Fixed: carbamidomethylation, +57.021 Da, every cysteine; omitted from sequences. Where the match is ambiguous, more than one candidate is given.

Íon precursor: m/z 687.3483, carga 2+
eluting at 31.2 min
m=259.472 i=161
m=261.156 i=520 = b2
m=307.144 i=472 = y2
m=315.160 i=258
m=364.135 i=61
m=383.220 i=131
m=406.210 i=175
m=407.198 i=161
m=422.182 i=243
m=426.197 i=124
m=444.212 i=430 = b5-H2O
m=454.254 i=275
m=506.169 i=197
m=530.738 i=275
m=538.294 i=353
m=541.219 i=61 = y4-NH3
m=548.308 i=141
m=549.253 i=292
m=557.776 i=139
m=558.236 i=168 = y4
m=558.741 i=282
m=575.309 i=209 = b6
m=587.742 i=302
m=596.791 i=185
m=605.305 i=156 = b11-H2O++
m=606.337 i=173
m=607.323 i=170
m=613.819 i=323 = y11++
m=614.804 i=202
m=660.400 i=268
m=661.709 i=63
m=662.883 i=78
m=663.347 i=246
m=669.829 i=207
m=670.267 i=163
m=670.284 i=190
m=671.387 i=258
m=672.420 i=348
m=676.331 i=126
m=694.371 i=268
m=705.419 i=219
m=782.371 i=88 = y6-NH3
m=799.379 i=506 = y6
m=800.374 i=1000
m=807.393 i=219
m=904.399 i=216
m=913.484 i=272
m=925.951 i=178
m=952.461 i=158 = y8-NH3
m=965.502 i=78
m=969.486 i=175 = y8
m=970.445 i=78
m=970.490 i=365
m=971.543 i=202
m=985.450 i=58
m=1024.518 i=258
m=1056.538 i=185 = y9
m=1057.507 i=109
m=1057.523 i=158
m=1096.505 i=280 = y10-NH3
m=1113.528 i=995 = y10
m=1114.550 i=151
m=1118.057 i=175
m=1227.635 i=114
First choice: FLGSGLLQHNCK (99%)
PTMs: only the fixed ones
Error: -7.4 ppm
Matched intensity: 31%
Bond coverage: 7 of 11
Neutral mass: 1372.682 Da

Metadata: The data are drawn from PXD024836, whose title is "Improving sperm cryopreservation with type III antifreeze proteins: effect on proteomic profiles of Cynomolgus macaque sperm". Sample conditions: organism: Macaca fascicularis; material: sperm. Digestion of the proteins employed trypsin. Acquisition was done on timsTOF Pro.